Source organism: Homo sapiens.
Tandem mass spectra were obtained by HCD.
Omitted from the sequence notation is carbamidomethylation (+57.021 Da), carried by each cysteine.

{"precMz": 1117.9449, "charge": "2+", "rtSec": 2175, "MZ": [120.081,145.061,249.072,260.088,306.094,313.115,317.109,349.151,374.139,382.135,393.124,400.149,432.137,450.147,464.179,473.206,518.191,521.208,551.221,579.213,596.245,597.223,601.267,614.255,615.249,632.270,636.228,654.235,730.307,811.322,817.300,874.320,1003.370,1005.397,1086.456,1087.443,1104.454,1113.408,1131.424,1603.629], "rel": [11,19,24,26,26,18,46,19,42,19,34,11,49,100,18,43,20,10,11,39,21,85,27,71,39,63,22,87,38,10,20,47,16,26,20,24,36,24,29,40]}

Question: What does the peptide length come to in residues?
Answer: Length: 22 residues.

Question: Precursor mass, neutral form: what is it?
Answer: It comes to 2233.875 Da, via (m/z − 1.00728) × 2.

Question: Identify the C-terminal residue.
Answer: The residue is aspartate (D).

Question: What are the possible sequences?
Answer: QGSGSSQPM(ox)EVQEGYGFGSGDD
Assignment confidence: very strong
Next best: none

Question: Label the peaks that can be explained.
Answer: 249.072 -> y(2); 306.094 -> y(3); 393.124 -> y(4); 450.147 -> y(5); 597.223 -> y(6); 654.235 -> y(7); 817.300 -> y(8); 874.320 -> y(9); 1003.370 -> y(10); 1131.424 -> y(11); 1603.629 -> y(15); 632.270 -> b(7); 1005.397 -> b(10); 1104.454 -> b(11); 432.137 -> y(5)-H2O; 579.213 -> y(6)-H2O; 636.228 -> y(7)-H2O; 1113.408 -> y(11)-H2O; 313.115 -> b(4)-NH3; 400.149 -> b(5)-NH3; 614.255 -> b(7)-H2O; 615.249 -> b(7)-NH3; 1086.456 -> b(11)-H2O; 1087.443 -> b(11)-NH3; 145.061 -> internal-GS; 260.088 -> internal-SGD; 317.109 -> internal-GSGD; 349.151 -> internal-GFGS; 374.139 -> internal-PM(ox)E; 473.206 -> internal-PM(ox)EV; 601.267 -> internal-PM(ox)EVQ; 730.307 -> internal-PM(ox)EVQE; 120.081 -> F immonium

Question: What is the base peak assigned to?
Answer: For m/z 450.147, the assignment is y(5): the last 5 residues (GSGDD), charge 1+.

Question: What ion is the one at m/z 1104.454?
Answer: mz=1104.454; ion=b(11); description=the first 11 residues (QGSGSSQPMEV), charge 1+